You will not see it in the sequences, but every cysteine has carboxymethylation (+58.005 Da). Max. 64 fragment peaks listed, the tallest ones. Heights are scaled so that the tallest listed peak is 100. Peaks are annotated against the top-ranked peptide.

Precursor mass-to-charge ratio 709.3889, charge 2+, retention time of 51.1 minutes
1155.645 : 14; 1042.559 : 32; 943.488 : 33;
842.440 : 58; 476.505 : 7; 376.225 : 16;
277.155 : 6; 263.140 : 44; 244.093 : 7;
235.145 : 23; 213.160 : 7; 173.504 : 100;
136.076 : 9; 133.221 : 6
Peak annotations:
136.076	Imm-Y
213.160	internal IV
235.145	a2+
263.140	b2+
277.155	internal YI
376.225	b3+
842.440	y7+
943.488	y8+
1042.559	y9+
1155.645	y10+
Peptide matches:
* VYIVTPQLDVDR, probability 90%
Mods: none; Elemental formula: C64H104N16O20; Theoretical neutral mass: 1416.7613 Da; Precursor mass error: +1.4 ppm; Share of listed intensity explained: 67%; Measured neutral mass: 1416.763 Da; Order taken from the database: V1-Y2, P6-R12

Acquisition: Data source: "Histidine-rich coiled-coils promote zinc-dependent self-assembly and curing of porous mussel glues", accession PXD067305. Sample from Mytilus edulis. Proteins were proteolysed with trypsin. Instrument of acquisition: Orbitrap Fusion.